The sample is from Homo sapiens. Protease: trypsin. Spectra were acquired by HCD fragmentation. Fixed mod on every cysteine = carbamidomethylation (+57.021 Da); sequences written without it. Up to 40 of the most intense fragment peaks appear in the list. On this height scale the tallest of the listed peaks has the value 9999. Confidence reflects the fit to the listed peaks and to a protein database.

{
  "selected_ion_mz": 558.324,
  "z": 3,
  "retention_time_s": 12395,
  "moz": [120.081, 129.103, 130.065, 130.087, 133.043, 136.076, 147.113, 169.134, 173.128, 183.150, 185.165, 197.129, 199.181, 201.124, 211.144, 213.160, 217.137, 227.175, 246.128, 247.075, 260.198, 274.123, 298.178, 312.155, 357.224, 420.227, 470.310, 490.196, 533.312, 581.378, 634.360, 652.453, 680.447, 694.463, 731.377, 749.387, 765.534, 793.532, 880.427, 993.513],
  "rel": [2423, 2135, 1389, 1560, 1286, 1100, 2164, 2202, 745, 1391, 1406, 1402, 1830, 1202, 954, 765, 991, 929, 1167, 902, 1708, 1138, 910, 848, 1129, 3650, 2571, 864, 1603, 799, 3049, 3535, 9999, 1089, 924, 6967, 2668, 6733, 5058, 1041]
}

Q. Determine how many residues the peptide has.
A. Its length is 14 residues.

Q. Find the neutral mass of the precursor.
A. From (m/z − 1.00728) × 3 we get 1671.950 Da.

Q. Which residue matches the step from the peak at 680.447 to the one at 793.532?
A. Spacing 113.085 -> leucine or isoleucine (L/I), residue mass 113.084.

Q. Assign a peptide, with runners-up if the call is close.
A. VTRLPLLMDTLCLK (very strong, 99%)

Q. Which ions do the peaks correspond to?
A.
- y1-H2O, 129.103
- y1-NH3, 130.087
- imm C(cam), 133.043
- y1, 147.113
- a2, 173.128
- internal-LP-CO, 183.150
- internal-LL-CO, 199.181
- b2, 201.124
- internal-LP, 211.144
- internal-LL, 227.175
- internal-LC-CO, 246.128
- internal-MD, 247.075
- y2, 260.198
- internal-LC, 274.123
- b3, 357.224
- y3, 420.227
- b4, 470.310
- internal-DTLC, 490.196
- y4, 533.312
- y5, 634.360
- a6, 652.453
- b6, 680.447
- y6-H2O, 731.377
- y6, 749.387
- a7, 765.534
- b7, 793.532
- y7, 880.427
- y8, 993.513